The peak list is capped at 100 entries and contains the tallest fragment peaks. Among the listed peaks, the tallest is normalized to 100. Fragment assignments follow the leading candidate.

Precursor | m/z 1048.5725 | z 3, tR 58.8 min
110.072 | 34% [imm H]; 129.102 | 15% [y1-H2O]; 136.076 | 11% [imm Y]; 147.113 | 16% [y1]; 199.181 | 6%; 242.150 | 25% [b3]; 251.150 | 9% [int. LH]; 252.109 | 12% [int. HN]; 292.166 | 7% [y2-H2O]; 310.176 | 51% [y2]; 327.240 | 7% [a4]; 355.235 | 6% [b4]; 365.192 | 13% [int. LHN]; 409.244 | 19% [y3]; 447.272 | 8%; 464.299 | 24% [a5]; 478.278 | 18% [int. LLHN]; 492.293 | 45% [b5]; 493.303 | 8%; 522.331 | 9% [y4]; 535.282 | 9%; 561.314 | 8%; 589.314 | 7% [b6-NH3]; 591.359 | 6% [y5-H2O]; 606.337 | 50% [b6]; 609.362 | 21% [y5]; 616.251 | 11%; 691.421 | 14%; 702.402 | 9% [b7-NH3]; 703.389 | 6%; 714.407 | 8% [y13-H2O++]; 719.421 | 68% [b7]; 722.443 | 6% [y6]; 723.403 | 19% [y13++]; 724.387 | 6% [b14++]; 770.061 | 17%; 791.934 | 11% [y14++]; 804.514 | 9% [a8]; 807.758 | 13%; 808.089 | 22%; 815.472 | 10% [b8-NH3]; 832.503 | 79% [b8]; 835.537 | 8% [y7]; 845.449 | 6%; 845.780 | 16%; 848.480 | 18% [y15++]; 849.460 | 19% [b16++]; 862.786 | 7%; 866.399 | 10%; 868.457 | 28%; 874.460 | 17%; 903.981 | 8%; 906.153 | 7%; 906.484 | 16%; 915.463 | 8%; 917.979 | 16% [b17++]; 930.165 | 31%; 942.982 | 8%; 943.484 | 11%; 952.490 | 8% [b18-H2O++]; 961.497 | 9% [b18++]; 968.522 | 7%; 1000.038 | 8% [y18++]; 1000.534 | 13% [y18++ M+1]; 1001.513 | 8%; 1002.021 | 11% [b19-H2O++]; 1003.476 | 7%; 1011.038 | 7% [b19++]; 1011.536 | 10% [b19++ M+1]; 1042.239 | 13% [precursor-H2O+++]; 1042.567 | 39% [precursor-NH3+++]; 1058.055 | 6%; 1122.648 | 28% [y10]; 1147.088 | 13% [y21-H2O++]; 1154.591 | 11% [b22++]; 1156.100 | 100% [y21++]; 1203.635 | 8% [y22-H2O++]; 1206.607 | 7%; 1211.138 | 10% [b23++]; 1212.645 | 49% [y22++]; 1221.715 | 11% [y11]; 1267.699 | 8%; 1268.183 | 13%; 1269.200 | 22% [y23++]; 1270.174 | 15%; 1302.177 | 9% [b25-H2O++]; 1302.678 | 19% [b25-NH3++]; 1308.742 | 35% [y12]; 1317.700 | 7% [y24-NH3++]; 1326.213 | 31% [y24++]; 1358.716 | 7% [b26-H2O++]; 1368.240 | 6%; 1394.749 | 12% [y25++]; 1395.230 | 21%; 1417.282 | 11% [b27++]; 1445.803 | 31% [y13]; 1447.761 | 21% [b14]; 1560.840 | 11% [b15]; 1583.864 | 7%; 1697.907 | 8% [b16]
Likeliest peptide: AGLLHNILPSQSTDLHHSVGTELLSLVYK with an M+1 precursor
Match probability: 90%
Lower-ranked matches: nothing close
Molecular formula: C141H228N38O43
Theoretical neutral mass: 3141.6822 Da
Backbone bonds with an ion: 20 of 28
Neutral mass: 3142.696 Da (M+1 peak)

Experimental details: This sample is of Homo sapiens origin. The peptides result from digestion with trypsin. Dissociation method: HCD.